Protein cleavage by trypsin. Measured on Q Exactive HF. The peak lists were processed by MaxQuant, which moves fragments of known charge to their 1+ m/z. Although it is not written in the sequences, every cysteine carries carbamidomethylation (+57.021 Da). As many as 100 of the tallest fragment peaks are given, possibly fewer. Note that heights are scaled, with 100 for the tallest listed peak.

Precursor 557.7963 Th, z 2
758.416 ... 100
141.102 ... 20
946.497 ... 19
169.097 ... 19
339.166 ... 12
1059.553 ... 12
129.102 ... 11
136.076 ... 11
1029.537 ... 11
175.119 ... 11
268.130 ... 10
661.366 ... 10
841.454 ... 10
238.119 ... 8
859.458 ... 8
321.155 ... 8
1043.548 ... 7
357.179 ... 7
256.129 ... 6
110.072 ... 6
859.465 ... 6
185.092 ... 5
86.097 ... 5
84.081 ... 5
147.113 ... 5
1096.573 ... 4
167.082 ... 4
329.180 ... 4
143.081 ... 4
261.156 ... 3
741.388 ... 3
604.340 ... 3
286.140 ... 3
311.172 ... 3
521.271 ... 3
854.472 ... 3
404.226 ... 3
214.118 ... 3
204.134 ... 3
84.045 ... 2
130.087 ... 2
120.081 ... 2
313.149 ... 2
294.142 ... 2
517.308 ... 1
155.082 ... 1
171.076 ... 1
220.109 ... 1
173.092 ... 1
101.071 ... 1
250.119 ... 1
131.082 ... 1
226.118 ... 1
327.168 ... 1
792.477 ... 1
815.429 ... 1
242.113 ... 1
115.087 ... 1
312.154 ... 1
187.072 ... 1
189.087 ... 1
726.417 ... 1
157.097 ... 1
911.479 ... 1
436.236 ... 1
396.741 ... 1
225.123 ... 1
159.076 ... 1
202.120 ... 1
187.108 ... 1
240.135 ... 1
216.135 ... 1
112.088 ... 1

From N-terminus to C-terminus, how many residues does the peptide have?
A total of 12 residues.

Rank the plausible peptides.
APSTPGSLSAAR (near certain, 99%)

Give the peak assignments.
86.097 imm L/I, 112.088 imm R-NH3, 115.087 int(AA-CO), 131.082 int(SA-CO), 141.102 a(2), 143.081 int(AA), 155.082 int(PG), 157.097 int(PS-CO), 159.076 int(SA), 167.082 int(PS-H2O), 169.097 b(2), 171.076 int(ST-H2O), 175.119 y(1), 185.092 int(PS), 189.087 int(ST), 238.119 b(3)-H2O, 242.113 int(PGS), 256.129 b(3), 268.130 int(PST-H2O), 286.140 int(PST), 329.180 a(4), 339.166 b(4)-H2O, 357.179 b(4), 404.226 y(4), 517.308 y(5), 604.340 y(6), 661.366 y(7), 741.388 y(8)-NH3, 758.416 y(8), 841.454 y(9)-H2O, 859.465 y(9), 946.497 y(10), 1043.548 y(11)